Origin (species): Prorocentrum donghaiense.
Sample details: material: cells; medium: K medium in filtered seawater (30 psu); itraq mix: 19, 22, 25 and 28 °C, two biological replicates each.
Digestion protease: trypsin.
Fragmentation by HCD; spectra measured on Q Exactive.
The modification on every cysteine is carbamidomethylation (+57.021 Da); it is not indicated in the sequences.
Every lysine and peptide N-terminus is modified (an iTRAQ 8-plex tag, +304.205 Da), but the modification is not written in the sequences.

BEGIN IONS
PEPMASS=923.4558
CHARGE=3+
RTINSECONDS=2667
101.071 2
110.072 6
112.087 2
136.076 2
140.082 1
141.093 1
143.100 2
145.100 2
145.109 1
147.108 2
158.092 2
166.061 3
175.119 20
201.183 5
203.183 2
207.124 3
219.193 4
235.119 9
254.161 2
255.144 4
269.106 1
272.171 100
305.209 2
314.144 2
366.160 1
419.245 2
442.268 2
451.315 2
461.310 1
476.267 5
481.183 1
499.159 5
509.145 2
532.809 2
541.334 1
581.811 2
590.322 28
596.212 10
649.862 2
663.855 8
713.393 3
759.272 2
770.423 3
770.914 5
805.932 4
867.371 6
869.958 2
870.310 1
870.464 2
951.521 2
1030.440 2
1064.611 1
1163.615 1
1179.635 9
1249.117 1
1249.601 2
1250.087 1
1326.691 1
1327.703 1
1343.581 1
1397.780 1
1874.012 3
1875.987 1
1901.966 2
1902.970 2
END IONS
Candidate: RFTQNLDFVNAQYPHMDDPR
Match probability: 99%
PTMs: only the fixed ones | Formula: C115[13C]7H182N35[15N]O36S | Theoretical neutral mass: 2767.3443 Da | Mass error: +0.4 ppm | Matched intensity: 84% | Bond coverage: 13 of 19 | Precursor neutral mass: 2767.346 Da | Residues whose order the peaks leave open: F2-Q4, P14-D18
Peak identities:
  101.071 immonium Q
  110.072 immonium H
  112.087 immonium R-17
  136.076 immonium Y
  158.092 y1-17
  175.119 y1
  207.124 internal PH-28
  235.119 internal PH
  254.161 y2-18
  255.144 y2-17
  269.106 internal HM
  272.171 y2
  305.209 cleaved tag
  314.144 internal NAQ
  366.160 internal PHM
  419.245 b4^2+
  461.310 b1
  476.267 b5^2+
  481.183 internal PHMD
  499.159 internal HMDD
  532.809 b6^2+
  581.811 b7-17^2+
  590.322 b7^2+
  596.212 internal PHMDD
  663.855 b8^2+
  713.393 b9^2+
  770.423 b10^2+
  805.932 b11^2+
  867.371 y7
  869.958 b12^2+
  870.464 b12^2+ isotope
  951.521 b5
  1030.440 y8
  1064.611 b6
  1179.635 b7
  1326.691 b8
  1327.703 b8 isotope
  1343.581 y11
  1901.966 b13
  1902.970 b13 isotope